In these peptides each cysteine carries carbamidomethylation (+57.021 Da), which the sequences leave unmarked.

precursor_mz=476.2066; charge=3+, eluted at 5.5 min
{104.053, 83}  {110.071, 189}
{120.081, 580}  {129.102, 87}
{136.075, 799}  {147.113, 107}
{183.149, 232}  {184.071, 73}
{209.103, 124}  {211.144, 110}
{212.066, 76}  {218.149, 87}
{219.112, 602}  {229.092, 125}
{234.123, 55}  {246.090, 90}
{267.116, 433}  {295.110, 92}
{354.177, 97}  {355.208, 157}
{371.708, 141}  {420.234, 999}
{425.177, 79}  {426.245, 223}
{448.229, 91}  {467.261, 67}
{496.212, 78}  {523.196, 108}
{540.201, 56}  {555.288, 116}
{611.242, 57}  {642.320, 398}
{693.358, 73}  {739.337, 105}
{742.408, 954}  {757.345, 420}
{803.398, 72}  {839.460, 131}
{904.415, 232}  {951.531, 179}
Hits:
#1 YMNNFDSEAHAK | confident
Molecular formula: C61H87N17O21S | Monoisotopic mass: 1425.5983 Da | Intensity explained: 53% | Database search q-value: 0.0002
Annotated peaks: {"y1": 147.113, "y2": 218.149, "y3": 355.208, "y4": 426.245, "y5": 555.288, "y6": 642.320, "y7": 757.345, "y8": 904.415, "b2": 295.110, "b4": 523.196, "y1-H2O": 129.102, "y7-H2O": 739.337, "a2": 267.116, "int AH": 209.103, "int NN": 229.092, "int MN": 246.090, "int SEAH": 425.177, "imm. M": 104.053, "imm. H": 110.071, "imm. F": 120.081, "imm. Y": 136.075}

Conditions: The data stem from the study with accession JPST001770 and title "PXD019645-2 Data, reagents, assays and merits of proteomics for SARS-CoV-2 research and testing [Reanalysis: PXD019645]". The protease used was trypsin. Spectra were acquired on Orbitrap Fusion Lumos.